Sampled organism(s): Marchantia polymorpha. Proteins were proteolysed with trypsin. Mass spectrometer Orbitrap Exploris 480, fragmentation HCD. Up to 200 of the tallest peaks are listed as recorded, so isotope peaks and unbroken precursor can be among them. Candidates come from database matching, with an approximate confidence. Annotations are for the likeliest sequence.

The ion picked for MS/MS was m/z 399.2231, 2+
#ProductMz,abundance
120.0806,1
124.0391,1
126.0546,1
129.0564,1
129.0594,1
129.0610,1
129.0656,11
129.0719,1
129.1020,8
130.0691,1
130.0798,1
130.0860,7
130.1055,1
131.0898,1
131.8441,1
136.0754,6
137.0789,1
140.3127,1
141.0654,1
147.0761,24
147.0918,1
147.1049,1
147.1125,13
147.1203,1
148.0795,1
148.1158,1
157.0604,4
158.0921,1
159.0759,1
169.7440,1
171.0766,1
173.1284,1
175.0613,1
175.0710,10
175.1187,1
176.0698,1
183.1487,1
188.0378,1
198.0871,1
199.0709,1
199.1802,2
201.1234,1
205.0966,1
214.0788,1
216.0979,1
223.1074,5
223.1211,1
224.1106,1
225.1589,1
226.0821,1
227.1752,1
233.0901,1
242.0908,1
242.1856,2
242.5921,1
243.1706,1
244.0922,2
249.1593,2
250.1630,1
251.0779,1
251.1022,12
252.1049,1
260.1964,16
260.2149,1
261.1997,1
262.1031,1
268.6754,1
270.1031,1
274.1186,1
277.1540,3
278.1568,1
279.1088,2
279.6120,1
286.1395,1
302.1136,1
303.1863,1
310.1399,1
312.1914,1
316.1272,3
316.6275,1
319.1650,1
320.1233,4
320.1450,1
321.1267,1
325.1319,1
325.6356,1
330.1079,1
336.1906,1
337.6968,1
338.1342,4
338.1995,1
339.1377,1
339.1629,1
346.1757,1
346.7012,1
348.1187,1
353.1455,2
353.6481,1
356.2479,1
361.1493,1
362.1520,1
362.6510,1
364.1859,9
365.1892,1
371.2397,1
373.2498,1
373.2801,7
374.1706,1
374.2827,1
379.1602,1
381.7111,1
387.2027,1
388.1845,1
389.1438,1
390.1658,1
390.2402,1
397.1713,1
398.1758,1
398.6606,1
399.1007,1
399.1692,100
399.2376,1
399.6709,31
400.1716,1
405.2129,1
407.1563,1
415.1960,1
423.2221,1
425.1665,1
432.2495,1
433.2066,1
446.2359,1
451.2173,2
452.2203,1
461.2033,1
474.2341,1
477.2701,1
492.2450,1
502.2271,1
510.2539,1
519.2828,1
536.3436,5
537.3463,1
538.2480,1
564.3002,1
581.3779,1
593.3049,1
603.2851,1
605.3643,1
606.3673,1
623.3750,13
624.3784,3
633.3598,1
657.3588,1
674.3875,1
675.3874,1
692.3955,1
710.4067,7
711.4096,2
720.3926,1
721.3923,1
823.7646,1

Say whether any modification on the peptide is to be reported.
None to report.

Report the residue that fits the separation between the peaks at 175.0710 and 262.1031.
The peaks are 87.0321 apart, matching serine (S) with residue mass 87.0320.

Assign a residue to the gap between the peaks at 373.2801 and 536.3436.
Gap of 163.0635 observed, consistent with residue mass 163.0633 for tyrosine (Y).

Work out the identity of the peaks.
147.1125: y1 +K; 260.1964: y2 +L; 373.2801: y3 +I; 536.3436: y4 +Y; 268.6754: y4²⁺; 623.3750: y5 +S; 312.1914: y5²⁺; 710.4067: y6 +S; 175.0710: b2 +SS; 262.1031: b3 +S; 425.1665: b4 +Y; 538.2480: b5 +I; 129.1020: y1-H2O; 130.0860: y1-NH3; 242.1856: y2-H2O; 243.1706: y2-NH3; 605.3643: y5-H2O; 303.1863: y5-H2O²⁺; 692.3955: y6-H2O; 346.7012: y6-H2O²⁺; 157.0604: b2-H2O; 244.0922: b3-H2O; 407.1563: b4-H2O; 147.0761: a2; 397.1713: a4; 510.2539: a5; 199.1802: int(IL-CO); 223.1074: int(SY-CO); 227.1752: int(IL); 233.0901: int(SY-H2O); 249.1593: int(YI-CO); 251.1022: int(SY); 277.1540: int(YI); 320.1233: int(SSY-H2O); 338.1342: int(SSY); 346.1757: int(SYI-H2O); 364.1859: int(SYI); 390.2402: int(YIL); 451.2173: int(SSYI); 477.2701: int(SYIL); 136.0754: imm Y; 131.0898: y1-NH3+i; 137.0789: imm Y+i; 148.1158: y1+i; 224.1106: int(SY-CO)+i; 250.1630: int(YI-CO)+i; 252.1049: int(SY)+i; 261.1997: y2+i; 278.1568: int(YI)+i; 321.1267: int(SSY-H2O)+i; 339.1377: int(SSY)+i; 365.1892: int(SYI)+i; 374.2827: y3+i; 398.1758: a4+i; 452.2203: int(SSYI)+i; 537.3463: y4+i; 606.3673: y5-H2O+i; 624.3784: y5+i; 711.4096: y6+i

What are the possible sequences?
SSSYILK 99%

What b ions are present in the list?
b2, b3, b4 and b5.

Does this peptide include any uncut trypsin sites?
Count: 0.

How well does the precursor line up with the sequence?
Theory gives m/z 399.2238; the error is then -1.8 ppm.

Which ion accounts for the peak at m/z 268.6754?
The ion y4²⁺ accounts for m/z 268.6754: the last 4 residues (YILK), charge 2+.